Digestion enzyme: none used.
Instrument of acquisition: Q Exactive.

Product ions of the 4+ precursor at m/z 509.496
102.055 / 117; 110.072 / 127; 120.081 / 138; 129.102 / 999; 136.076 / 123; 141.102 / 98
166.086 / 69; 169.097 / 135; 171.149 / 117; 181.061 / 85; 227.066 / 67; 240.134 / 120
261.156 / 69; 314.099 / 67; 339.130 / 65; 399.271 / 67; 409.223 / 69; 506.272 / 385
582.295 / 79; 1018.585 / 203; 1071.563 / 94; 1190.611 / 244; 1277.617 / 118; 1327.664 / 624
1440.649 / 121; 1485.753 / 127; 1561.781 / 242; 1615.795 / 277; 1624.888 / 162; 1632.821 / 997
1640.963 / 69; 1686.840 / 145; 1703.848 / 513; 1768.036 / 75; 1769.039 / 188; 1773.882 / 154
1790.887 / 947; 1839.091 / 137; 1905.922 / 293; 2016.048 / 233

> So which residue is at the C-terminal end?
Phenylalanine, written F.

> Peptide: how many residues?
Peptide length = 18 residues.

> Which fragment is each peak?
102.055 = a1; 120.081 = imm(F); 141.102 = int. AP-CO; 166.086 = y1; 169.097 = int. AP; 227.066 = b2-H2O; 240.134 = int. AAP; 314.099 = b3-H2O; 409.223 = y3; 506.272 = y4; 582.295 = y10²⁺; 1277.617 = y11; 1440.649 = b13-H2O; 1561.781 = y13; 1615.795 = y14-NH3; 1632.821 = y14; 1686.840 = y15-NH3; 1703.848 = y15; 1773.882 = y16-NH3; 1790.887 = y16; 1905.922 = y17

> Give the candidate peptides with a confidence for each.
EDSAARQNTEREAAPSRF (high, 99%)

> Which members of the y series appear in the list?
y1, y3, y4, y10, y11, y13, y14, y15, y16 and y17.